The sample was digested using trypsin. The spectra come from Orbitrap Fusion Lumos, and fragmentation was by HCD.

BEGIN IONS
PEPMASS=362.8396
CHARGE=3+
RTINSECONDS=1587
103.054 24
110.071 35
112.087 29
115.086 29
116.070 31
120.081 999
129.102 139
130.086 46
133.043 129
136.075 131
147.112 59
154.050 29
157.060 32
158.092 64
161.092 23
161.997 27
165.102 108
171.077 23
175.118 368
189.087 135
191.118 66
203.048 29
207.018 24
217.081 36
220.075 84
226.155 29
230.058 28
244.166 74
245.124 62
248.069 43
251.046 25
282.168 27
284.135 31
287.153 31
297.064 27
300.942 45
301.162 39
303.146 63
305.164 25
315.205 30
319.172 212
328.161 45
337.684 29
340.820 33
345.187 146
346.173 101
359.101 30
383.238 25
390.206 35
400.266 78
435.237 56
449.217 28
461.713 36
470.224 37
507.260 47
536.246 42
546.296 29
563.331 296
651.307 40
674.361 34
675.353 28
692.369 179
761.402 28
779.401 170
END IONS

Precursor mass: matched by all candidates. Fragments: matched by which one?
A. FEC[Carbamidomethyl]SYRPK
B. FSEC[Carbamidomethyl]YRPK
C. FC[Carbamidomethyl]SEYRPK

Option C. Matched b and y ions per candidate: 6 for A, 6 for B and 9 for C.

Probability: 0.99
Fragment matches: y1 at 147.112; y2 at 244.166; y3 at 400.266; y4 at 563.331; y4^2 at 282.168; y5 at 692.369; y6 at 779.401; y6^2 at 390.206; y7^2 at 470.224; y1-H2O at 129.102; y1-NH3 at 130.086; y2-H2O at 226.155; y3-NH3 at 383.238; y5-H2O at 674.361; y5-NH3 at 675.353; y5-H2O^2 at 337.684; y6-H2O at 761.402; y7-NH3^2 at 461.713; int(SE-CO) at 189.087; int(SE) at 217.081; int(C[Carbamidomethyl]S-CO) at 220.075; int(C[Carbamidomethyl]S-H2O) at 230.058; int(C[Carbamidomethyl]S) at 248.069; int(EYR) at 449.217; int(SEYR) at 536.246; Imm-R-NH3 at 112.087; Imm-F at 120.081; Imm-C(cam) at 133.043; Imm-Y at 136.075